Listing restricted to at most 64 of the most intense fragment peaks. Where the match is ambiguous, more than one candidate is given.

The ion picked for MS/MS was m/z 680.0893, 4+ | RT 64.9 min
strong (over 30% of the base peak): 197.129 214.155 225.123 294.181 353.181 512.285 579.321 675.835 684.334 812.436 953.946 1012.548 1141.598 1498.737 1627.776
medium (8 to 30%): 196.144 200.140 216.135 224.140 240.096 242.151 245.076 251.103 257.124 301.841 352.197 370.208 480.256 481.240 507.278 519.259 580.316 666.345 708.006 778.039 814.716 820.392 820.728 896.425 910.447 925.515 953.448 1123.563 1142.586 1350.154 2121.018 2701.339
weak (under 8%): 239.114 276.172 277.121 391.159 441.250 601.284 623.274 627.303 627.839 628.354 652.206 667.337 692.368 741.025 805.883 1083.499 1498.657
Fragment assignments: 214.16 (a2), 216.14 (int. SK), 224.14 (b2-H2O), 225.12 (b2-NH3), 242.15 (b2), 245.08 (int. ED), 257.12 (int. QQ), 276.17 (y2-H2O), 294.18 (y2), 352.20 (b3-H2O), 353.18 (b3-NH3), 370.21 (b3), 391.16 (int. GDAF), 441.25 (y3), 480.26 (b4-H2O), 481.24 (b4-NH3), 512.29 (y4), 579.32 (b5-H2O), 580.32 (b5-NH3), 601.28 (b10-H2O^2), 627.30 (y5), 627.84 (y11^2), 666.35 (b6-H2O), 667.34 (b6-NH3), 675.84 (parent-NH3^4), 684.33 (y6), 692.37 (y12^2), 805.88 (y14-NH3^2), 812.44 (y7), 910.45 (b8-NH3), 925.52 (y8), 953.45 (b16^2), 1012.55 (y9), 1123.56 (y10-H2O), 1141.60 (y10), 1498.74 (y13), 1627.78 (y14), 2121.02 (y18)
Best hit: QLQQVSKDYEDEIESLKGDAFFK [99%]
Modifications: none
Chemical formula: C121H185N29O42
Precursor error: +1.8 ppm
Cleavages seen: 16 of 22
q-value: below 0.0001
Order not fixed by the main ion series: Q1-L2, Q4-V5, S6-Y9, F22-K23

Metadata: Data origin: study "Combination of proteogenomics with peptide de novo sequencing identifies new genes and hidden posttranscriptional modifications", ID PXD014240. The sample was sourced from Sordaria macrospora. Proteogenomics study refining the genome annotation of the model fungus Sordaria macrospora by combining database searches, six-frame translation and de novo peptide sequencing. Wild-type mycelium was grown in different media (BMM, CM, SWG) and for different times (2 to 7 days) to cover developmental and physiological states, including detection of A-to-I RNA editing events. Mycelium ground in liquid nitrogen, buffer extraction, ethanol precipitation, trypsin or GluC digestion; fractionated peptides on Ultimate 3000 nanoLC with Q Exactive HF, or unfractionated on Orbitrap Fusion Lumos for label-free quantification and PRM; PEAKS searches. The sample: strain: R19027 (wild type); genotype: wild type; genome: PRJNA391581; material: mycelium; time: 7 days; medium: BMM liquid medium; method: trypsin digestion, pH 8. The digesting enzyme was trypsin.